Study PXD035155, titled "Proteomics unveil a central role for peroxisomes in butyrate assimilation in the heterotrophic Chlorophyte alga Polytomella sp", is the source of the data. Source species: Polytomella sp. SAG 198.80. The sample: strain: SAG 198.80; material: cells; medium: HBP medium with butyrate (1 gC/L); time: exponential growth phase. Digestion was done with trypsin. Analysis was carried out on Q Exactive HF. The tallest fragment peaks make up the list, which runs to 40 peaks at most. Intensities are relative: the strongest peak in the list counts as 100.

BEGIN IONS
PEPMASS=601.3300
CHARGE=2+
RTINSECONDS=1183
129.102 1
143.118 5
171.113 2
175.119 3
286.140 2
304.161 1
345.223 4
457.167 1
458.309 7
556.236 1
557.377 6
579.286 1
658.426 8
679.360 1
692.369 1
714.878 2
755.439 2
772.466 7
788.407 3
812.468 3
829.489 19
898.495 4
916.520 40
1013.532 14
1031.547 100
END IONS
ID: AVDSGNTVIGLR, 99%
Modifications: none
Calculated monoisotopic mass: 1200.6463 Da
Mass error: -0.7 ppm
Intensity explained: 93%
Bond coverage: 9 of 11
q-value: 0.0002
Measured neutral mass: 1200.645 Da
Order not shown by the fragments: A1-V2, G10-L11
Fragment assignments: a2 143.12, b2 171.11, y1 175.12, b3 286.14, y3 345.22, y4 458.31, y5 557.38, y6 658.43, y7-NH3 755.44, y7 772.47, y8-NH3 812.47, y8 829.49, y9 916.52, y10-H2O 1013.53, y10 1031.55